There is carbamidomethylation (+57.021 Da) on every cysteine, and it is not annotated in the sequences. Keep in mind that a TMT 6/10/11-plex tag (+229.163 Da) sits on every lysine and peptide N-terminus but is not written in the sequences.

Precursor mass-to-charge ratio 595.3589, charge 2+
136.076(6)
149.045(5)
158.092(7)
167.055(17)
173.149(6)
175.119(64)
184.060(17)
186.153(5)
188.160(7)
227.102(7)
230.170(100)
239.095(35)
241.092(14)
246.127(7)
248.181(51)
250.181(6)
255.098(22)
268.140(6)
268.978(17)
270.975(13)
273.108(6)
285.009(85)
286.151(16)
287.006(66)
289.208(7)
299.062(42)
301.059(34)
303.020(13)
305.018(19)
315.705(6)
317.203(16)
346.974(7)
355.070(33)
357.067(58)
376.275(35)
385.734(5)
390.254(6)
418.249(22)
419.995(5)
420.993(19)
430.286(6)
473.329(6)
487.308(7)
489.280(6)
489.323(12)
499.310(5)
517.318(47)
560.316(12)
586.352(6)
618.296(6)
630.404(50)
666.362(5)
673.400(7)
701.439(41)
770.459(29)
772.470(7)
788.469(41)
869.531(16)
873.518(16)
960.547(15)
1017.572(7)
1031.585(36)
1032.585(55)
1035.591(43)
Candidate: STVLASVQR 0.99
Chemical formula: C48[13C]4H93N14[15N]O16; Precursor mass error: +0.3 ppm; Species: Homo sapiens; Observed mass: 1188.703 Da
Assigned peaks:
  158.092 y1-NH3
  175.119 y1
  230.170 whole tag
  286.151 y2-NH3
  289.208 a1
  317.203 b1
  390.254 a2
  418.249 b2
  489.280 y4
  489.323 a3
  499.310 b3-H2O
  517.318 b3
  560.316 y5
  586.352 p-H2O²⁺
  630.404 b4
  673.400 y6
  701.439 b5
  770.459 b6-H2O
  772.470 y7
  788.469 b6
  869.531 b7-H2O
  873.518 y8

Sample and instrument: Species: Homo sapiens. Sample conditions: material: lung tissue; clinical group: never-smoker lung adenocarcinoma without EGFR or ALK alteration; extract: tryptic peptides, high-pH reversed-phase fraction, global proteome; fraction: 4. Cleavage enzyme: trypsin. MS/MS on Q Exactive, fragmentation by HCD.